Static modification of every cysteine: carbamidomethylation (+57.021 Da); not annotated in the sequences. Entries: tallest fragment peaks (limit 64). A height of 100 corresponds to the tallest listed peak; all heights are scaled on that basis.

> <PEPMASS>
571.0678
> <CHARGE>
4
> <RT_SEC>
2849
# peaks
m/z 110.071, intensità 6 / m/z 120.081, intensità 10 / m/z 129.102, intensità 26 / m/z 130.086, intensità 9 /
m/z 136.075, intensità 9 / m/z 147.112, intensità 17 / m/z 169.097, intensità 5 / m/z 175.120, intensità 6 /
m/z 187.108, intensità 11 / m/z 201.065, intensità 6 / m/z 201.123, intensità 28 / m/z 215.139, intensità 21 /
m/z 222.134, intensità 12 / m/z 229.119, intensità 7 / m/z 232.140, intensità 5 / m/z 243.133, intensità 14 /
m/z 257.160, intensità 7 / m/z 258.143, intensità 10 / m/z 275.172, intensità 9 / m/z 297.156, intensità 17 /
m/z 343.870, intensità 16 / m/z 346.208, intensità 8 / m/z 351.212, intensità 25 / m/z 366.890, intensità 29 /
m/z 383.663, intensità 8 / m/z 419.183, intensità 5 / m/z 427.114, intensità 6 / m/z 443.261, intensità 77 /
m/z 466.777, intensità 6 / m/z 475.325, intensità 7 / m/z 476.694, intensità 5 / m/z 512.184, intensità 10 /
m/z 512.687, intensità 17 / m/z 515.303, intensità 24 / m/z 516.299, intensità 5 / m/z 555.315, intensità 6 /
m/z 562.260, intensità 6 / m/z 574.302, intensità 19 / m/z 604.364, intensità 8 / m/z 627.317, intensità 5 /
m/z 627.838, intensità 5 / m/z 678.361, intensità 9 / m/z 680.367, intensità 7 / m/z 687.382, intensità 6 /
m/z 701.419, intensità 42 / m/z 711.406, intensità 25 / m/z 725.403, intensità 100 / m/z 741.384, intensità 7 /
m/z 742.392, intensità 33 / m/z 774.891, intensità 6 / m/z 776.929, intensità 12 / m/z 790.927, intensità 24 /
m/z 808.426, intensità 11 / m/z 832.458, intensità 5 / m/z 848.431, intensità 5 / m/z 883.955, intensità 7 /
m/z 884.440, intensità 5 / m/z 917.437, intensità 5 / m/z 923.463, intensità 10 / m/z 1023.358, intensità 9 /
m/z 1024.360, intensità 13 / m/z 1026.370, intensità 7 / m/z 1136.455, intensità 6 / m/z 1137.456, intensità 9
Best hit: VYFRLPRPPPPEMPESLKK
How sure: 0.90
Modifications: none
Molecular formula: C107H169N27O26S
Theoretical neutral mass: 2280.2453 Da
Matched intensity: 37%
Bond coverage: 7 of 18
Observed mass: 2280.242 Da
Peak labels:
m/z 120.081: imm(F)
m/z 129.102: y1-H2O
m/z 130.086: y1-NH3
m/z 136.075: imm(Y)
m/z 147.112: y1
m/z 343.870: b8^3+
m/z 351.212: y6^2+
m/z 466.777: b7^2+
m/z 475.325: y4
m/z 515.303: b8^2+
m/z 555.315: b9-NH3^2+
m/z 604.364: y5
m/z 701.419: y6
m/z 725.403: b12^2+
m/z 790.927: b13^2+
m/z 832.458: y7

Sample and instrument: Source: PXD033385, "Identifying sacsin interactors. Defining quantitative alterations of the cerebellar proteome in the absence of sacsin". The study covers Homo sapiens and Mus musculus. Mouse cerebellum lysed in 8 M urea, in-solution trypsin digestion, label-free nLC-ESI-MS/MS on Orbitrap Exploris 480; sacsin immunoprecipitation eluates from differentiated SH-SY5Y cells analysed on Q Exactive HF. Conditions of this sample: strain: C57BL/6; material: cerebellum; genotype: wild type; extract: whole tissue lysate (8 M urea); method: Orbitrap Exploris 480. Enzymatic digestion was performed using trypsin. Peptide fragmentation: HCD.